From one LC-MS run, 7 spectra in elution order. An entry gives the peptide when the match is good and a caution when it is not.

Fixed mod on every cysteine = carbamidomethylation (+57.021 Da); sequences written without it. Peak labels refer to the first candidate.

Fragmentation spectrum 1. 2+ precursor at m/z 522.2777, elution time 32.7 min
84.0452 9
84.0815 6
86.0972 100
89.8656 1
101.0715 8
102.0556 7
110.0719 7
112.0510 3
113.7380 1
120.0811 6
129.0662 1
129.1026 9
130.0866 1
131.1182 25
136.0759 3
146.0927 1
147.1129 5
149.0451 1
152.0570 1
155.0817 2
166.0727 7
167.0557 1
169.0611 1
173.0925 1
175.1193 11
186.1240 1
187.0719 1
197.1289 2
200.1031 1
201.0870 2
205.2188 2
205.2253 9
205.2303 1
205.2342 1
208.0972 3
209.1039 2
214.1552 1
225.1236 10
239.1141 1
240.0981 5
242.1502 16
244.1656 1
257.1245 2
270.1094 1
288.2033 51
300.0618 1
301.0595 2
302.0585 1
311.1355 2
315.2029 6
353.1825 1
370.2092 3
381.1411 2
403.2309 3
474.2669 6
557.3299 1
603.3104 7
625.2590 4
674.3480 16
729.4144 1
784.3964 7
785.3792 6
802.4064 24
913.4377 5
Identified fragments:
| m/z | ion |
|---|---|
| 175.12 | y(1) +R |
| 288.20 | y(2) +L |
| 674.35 | y(5) +EQE |
| 802.41 | y(6) +Q |
| 242.15 | b(2) +LQ |
| 370.21 | b(3) +Q |
| 784.40 | y(6)-H2O |
| 785.38 | y(6)-NH3 |
| 913.44 | y(7)-NH3 |
| 225.12 | b(2)-NH3 |
| 353.18 | b(3)-NH3 |
| 214.16 | a(2) |
| 257.12 | internal QQ |
| 84.05 | E-H2O immonium |
| 86.10 | L/I immonium |
| 101.07 | Q immonium |
| 102.06 | E immonium |
Sequence: LQQEQELR (50%); or other (50%)

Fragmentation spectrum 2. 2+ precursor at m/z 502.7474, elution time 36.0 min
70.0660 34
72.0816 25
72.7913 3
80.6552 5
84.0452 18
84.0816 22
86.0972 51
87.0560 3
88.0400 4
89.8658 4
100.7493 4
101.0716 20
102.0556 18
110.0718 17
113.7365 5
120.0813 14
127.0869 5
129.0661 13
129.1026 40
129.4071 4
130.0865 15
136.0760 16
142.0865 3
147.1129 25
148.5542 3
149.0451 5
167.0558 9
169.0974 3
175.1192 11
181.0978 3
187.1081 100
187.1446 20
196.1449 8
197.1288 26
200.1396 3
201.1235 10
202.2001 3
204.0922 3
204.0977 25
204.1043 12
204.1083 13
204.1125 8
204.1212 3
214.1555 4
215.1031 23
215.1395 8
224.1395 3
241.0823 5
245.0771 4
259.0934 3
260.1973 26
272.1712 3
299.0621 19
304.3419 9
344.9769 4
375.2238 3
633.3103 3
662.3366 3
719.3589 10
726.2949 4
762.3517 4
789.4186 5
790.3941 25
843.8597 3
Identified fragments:
| m/z | ion |
|---|---|
| 147.11 | y(1) +K |
| 260.20 | y(2) +L |
| 662.34 | y(6) |
| 719.36 | y(7) +G |
| 790.39 | y(8) +A |
| 215.10 | b(2) +DV |
| 129.10 | y(1)-H2O |
| 130.09 | y(1)-NH3 |
| 88.04 | a(1) |
| 187.11 | a(2) |
| 72.08 | V immonium |
| 84.05 | E-H2O immonium |
| 84.08 | K-NH3 immonium |
| 86.10 | L/I immonium |
| 102.06 | E immonium |
Sequence: DVAGSADELK (70%); or other (30%)

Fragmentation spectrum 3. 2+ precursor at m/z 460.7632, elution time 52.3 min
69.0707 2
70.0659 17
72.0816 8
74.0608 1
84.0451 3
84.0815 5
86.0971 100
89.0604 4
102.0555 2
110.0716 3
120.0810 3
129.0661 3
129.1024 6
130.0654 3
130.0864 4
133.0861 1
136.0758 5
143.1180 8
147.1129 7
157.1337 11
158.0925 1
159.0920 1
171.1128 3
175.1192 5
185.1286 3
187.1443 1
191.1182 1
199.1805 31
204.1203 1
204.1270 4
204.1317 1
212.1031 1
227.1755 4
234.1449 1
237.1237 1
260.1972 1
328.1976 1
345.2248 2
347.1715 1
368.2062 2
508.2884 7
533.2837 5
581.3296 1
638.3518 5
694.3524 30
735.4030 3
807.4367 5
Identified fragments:
| m/z | ion |
|---|---|
| 175.12 | y(1) +R |
| 345.22 | y(3) +GL |
| 508.29 | y(4) +Y |
| 694.35 | y(6) +GE |
| 807.44 | y(7) +I |
| 227.18 | b(2) +II |
| 158.09 | y(1)-NH3 |
| 328.20 | y(3)-NH3 |
| 199.18 | a(2) |
| 143.12 | internal IG-CO |
| 171.11 | internal IG |
| 84.05 | E-H2O immonium |
| 86.10 | L/I immonium |
| 102.06 | E immonium |
| 136.08 | Y immonium |
Sequence: IIGEYGLR (80%); or other (20%)

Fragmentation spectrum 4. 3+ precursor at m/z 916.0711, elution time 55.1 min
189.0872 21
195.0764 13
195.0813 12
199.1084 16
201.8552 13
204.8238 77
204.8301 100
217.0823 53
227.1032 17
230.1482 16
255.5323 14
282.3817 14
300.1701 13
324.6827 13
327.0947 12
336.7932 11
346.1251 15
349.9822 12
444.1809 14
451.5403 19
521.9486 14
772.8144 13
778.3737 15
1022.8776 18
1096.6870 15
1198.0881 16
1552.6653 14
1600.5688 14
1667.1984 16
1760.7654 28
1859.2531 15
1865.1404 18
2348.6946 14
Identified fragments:
| m/z | ion |
|---|---|
| 1760.77 | y(15) |
| 217.08 | b(2) +TD |
| 346.13 | b(3) +E |
| 189.09 | a(2) |
Sequence: TDEPTEDVVPEEDEKEEEAEAEVK (60%); or other (40%)

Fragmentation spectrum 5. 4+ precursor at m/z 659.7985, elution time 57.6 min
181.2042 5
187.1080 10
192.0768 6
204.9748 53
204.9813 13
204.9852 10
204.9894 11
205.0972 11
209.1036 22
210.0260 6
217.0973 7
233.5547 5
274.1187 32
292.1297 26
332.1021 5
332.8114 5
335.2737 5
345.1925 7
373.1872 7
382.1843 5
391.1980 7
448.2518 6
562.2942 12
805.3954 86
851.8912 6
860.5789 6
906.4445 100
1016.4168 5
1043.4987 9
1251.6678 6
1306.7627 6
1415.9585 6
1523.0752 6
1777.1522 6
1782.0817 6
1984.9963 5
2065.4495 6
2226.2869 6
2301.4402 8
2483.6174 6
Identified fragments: no assignments
Sequence: unassigned

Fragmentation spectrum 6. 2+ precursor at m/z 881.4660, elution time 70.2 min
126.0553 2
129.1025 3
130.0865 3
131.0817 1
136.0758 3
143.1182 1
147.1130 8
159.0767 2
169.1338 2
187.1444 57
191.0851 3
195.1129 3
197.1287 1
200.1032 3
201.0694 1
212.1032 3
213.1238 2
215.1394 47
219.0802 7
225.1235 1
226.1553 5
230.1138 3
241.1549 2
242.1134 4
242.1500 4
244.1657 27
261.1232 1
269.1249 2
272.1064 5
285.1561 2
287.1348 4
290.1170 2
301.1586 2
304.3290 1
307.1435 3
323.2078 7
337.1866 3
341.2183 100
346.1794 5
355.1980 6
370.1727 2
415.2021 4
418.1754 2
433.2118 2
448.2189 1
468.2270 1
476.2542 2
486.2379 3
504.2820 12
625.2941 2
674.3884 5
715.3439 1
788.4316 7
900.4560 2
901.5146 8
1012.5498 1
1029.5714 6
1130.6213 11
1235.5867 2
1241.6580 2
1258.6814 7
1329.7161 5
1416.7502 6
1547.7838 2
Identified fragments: no assignments
Sequence: not identified

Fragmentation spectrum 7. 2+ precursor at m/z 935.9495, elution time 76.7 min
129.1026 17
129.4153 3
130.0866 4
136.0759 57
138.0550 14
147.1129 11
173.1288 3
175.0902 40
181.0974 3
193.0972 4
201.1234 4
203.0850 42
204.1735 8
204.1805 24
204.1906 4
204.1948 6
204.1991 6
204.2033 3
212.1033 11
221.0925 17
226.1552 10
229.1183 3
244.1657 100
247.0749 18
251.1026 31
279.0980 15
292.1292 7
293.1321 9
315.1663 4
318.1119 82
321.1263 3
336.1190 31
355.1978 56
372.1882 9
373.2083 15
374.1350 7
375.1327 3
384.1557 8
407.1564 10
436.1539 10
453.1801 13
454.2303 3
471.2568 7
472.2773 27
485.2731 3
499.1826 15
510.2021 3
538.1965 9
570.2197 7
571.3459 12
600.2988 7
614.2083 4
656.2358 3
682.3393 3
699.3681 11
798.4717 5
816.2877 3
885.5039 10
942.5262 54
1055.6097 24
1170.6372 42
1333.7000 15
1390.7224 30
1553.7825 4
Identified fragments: no assignments
Sequence: no reliable match

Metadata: The digest was prepared with trypsin. Analysis was carried out on Q Exactive.